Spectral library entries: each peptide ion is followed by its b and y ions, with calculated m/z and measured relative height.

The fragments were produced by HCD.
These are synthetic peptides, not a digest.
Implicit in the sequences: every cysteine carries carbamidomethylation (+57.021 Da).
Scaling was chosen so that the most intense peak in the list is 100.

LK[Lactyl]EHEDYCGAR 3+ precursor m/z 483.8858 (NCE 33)
[
(175.119) 43 <y(1)>
(246.156) 15 <y(2)>
(290.658) 10 <b(4)++>
(303.178) 100 <y(3)>
(314.207) 25 <b(2)>
(355.179) 5 <b(5)++>
(412.693) 33 <b(6)++>
(443.250) 12 <b(3)>
(580.309) 22 <b(4)>
(709.352) 7 <b(5)>
(824.378) 41 <b(6)>
(987.442) 16 <b(7)>
]

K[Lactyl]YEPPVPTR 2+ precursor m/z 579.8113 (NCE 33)
[
(175.119) 5 <y(1)>
(276.167) 1 <y(2)>
(285.174) 1 <y(5)++>
(333.700) 15 <y(6)++>
(364.187) 21 <b(2)>
(373.219) 17 <y(3)>
(472.288) 1 <y(4)>
(492.755) 1 <b(8)++>
(493.229) 20 <b(3)>
(569.341) 15 <y(5)>
(590.282) 1 <b(4)>
(666.393) 100 <y(6)>
(786.403) 1 <b(6)>
(795.436) 28 <y(7)>
(958.499) 13 <y(8)>
]

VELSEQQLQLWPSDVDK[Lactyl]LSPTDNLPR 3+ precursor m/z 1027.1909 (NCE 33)
[
(175.119) 13 <y(1)>
(229.118) 12 <b(2)>
(272.172) 27 <y(2)>
(342.202) 6 <b(3)>
(385.256) 5 <y(3)>
(406.717) 6 <y(7)++>
(429.234) 6 <b(4)>
(499.299) 31 <y(4)>
(558.277) 3 <b(5)>
(614.326) 7 <y(5)>
(686.336) 9 <b(6)>
(715.373) 4 <y(6)>
(812.426) 78 <y(7)>
(814.394) 8 <b(7)>
(863.436) 9 <y(15)++>
(899.458) 100 <y(8)>
(927.478) 9 <b(8)>
(956.476) 7 <y(16)++>
(1012.542) 41 <y(9)>
(1055.537) 11 <b(9)>
(1168.621) 10 <b(10)>
(1212.658) 18 <y(10)>
(1327.685) 19 <y(11)>
(1354.700) 5 <b(11)>
(1541.781) 3 <y(13)>
(1628.813) 5 <y(14)>
(1725.865) 13 <y(15)>
]

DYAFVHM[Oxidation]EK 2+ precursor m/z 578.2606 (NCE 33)
[
(147.113) 17 <y(1)>
(276.155) 3 <y(2)>
(279.098) 100 <b(2)>
(280.628) 4 <y(4)++>
(330.163) 7 <y(5)++>
(350.135) 54 <b(3)>
(403.697) 15 <y(6)++>
(423.191) 33 <y(3)>
(439.215) 20 <y(7)++>
(497.203) 7 <b(4)>
(520.747) 6 <y(8)++>
(560.250) 62 <y(4)>
(596.271) 3 <b(5)>
(659.318) 44 <y(5)>
(733.330) 2 <b(6)>
(806.387) 45 <y(6)>
(877.424) 45 <y(7)>
(880.366) 1 <b(7)>
(1009.408) 1 <b(8)>
]

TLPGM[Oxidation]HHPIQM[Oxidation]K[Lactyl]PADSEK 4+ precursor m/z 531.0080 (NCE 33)
[
(147.113) 15 <y(1)>
(215.139) 21 <b(2)>
(275.129) 1 <y(5)++>
(276.155) 4 <y(2)>
(323.656) 13 <y(6)++>
(363.187) 16 <y(3)>
(369.213) 3 <b(4)>
(423.714) 1 <y(7)++>
(478.214) 15 <y(4)>
(549.251) 15 <y(5)>
(564.785) 3 <b(10)++>
(615.959) 3 <b(16)+++>
(617.803) 3 <y(10)++>
(636.298) 13 <y(16)+++>
(638.302) 3 <b(11)++>
(646.304) 100 <y(6)>
(666.329) 7 <y(11)++>
(734.859) 2 <y(12)++>
(790.366) 2 <b(7)>
(803.388) 1 <y(13)++>
(846.420) 6 <y(7)>
(905.417) 2 <y(15)++>
(993.456) 5 <y(8)>
(1000.503) 2 <b(9)>
(1121.514) 2 <y(9)>
(1331.651) 2 <y(11)>
]

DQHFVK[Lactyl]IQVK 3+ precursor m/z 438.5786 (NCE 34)
[
(147.113) 59 <y(1)>
(244.166) 4 <y(4)++>
(246.181) 69 <y(2)>
(374.240) 42 <y(3)>
(381.152) 100 <b(3)>
(414.206) 6 <b(6)++>
(487.324) 99 <y(4)>
(528.220) 78 <b(4)>
(535.821) 4 <y(8)++>
(584.311) 6 <b(9)++>
(627.289) 44 <b(5)>
(687.440) 52 <y(5)>
(786.508) 11 <y(6)>
(827.405) 14 <b(6)>
(933.577) 10 <y(7)>
]

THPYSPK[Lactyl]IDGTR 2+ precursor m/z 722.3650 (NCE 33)
[
(175.119) 4 <y(1)>
(239.114) 52 <b(2)>
(333.188) 19 <y(3)>
(336.167) 2 <b(3)>
(429.738) 4 <y(7)++>
(448.215) 1 <y(4)>
(473.254) 2 <y(8)++>
(499.230) 1 <b(4)>
(561.299) 1 <y(5)>
(586.262) 1 <b(5)>
(603.312) 5 <y(10)++>
(671.841) 2 <y(11)++>
(761.415) 1 <y(6)>
(858.468) 17 <y(7)>
(945.500) 14 <y(8)>
(1108.563) 8 <y(9)>
(1205.616) 100 <y(10)>
]

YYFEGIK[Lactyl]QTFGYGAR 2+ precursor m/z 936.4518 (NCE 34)
[
(175.119) 64 <y(1)>
(303.178) 27 <y(3)>
(327.134) 54 <b(2)>
(466.241) 9 <y(4)>
(474.202) 13 <b(3)>
(523.262) 37 <y(5)>
(670.331) 19 <y(6)>
(771.378) 36 <y(7)>
(785.367) 11 <b(12)++>
(899.437) 64 <y(8)>
(1099.553) 100 <y(9)>
(1212.637) 20 <y(10)>
(1269.659) 84 <y(11)>
(1398.701) 36 <y(12)>
(1545.770) 33 <y(13)>
]

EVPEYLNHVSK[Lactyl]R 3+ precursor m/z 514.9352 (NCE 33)
[
(175.119) 80 <y(1)>
(229.118) 22 <b(2)>
(281.171) 2 <y(4)++>
(349.701) 29 <y(5)++>
(375.235) 6 <y(2)>
(406.722) 23 <y(6)++>
(462.267) 100 <y(3)>
(463.264) 36 <y(7)++>
(544.796) 82 <y(8)++>
(561.336) 72 <y(4)>
(609.317) 53 <y(9)++>
(657.844) 87 <y(10)++>
(698.394) 65 <y(5)>
(731.361) 9 <b(6)>
(812.437) 67 <y(6)>
(925.521) 36 <y(7)>
(1088.585) 31 <y(8)>
(1217.627) 10 <y(9)>
]

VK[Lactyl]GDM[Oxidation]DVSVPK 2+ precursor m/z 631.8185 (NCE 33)
[
(147.113) 39 <y(1)>
(244.166) 100 <y(2)>
(300.192) 35 <b(2)>
(343.234) 8 <y(3)>
(357.213) 9 <b(3)>
(430.266) 9 <y(4)>
(472.240) 3 <b(4)>
(529.334) 10 <y(5)>
(582.284) 22 <y(10)++>
(619.276) 5 <b(5)>
(644.361) 5 <y(6)>
(791.397) 4 <y(7)>
(906.424) 8 <y(8)>
(920.403) 6 <b(8)>
(963.445) 77 <y(9)>
(1163.561) 8 <y(10)>
]

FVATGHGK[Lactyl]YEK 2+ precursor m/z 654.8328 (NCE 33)
[
(147.113) 13 <y(1)>
(247.144) 55 <b(2)>
(276.155) 6 <y(2)>
(318.181) 14 <b(3)>
(417.211) 13 <y(6)++>
(419.229) 2 <b(4)>
(439.219) 10 <y(3)>
(445.722) 11 <y(7)++>
(476.250) 1 <b(5)>
(496.246) 22 <y(8)++>
(531.764) 46 <y(9)++>
(581.299) 18 <y(10)++>
(613.309) 4 <b(6)>
(639.335) 6 <y(4)>
(670.331) 3 <b(7)>
(696.356) 37 <y(5)>
(833.415) 20 <y(6)>
(870.447) 7 <b(8)>
(890.437) 42 <y(7)>
(991.484) 42 <y(8)>
(1033.510) 6 <b(9)>
(1062.521) 100 <y(9)>
(1161.590) 6 <y(10)>
(1162.553) 7 <b(10)>
]

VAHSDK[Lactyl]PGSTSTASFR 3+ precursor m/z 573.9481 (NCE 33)
[
(171.113) 2 <b(2)>
(175.119) 14 <y(1)>
(291.156) 1 <y(5)++>
(308.172) 23 <b(3)>
(322.187) 6 <y(2)>
(334.672) 1 <y(6)++>
(355.677) 13 <b(6)++>
(395.204) 7 <b(4)>
(404.203) 12 <b(7)++>
(409.219) 25 <y(3)>
(432.714) 19 <b(8)++>
(476.230) 6 <b(9)++>
(480.257) 45 <y(4)>
(505.749) 11 <y(10)++>
(510.231) 20 <b(5)>
(581.304) 58 <y(5)>
(663.320) 1 <y(12)++>
(668.336) 78 <y(6)>
(710.347) 100 <b(6)>
(769.384) 51 <y(7)>
(807.400) 1 <b(7)>
(856.416) 26 <y(8)>
(864.421) 21 <b(8)>
(913.437) 25 <y(9)>
(951.453) 5 <b(9)>
(1010.490) 13 <y(10)>
(1052.501) 1 <b(10)>
]

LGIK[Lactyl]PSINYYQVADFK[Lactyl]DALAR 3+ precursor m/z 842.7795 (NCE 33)
[
(171.113) 4 <b(2)>
(175.119) 100 <y(1)>
(246.156) 2 <y(2)>
(430.277) 5 <y(4)>
(484.313) 4 <b(4)>
(545.304) 4 <y(5)>
(745.420) 4 <y(6)>
(816.407) 2 <y(13)++>
(892.489) 6 <y(7)>
(895.525) 4 <b(8)>
(1007.516) 6 <y(8)>
(1058.588) 4 <b(9)>
(1078.553) 11 <y(9)>
(1177.621) 8 <y(10)>
(1178.613) 3 <y(19)++>
(1305.680) 2 <y(11)>
]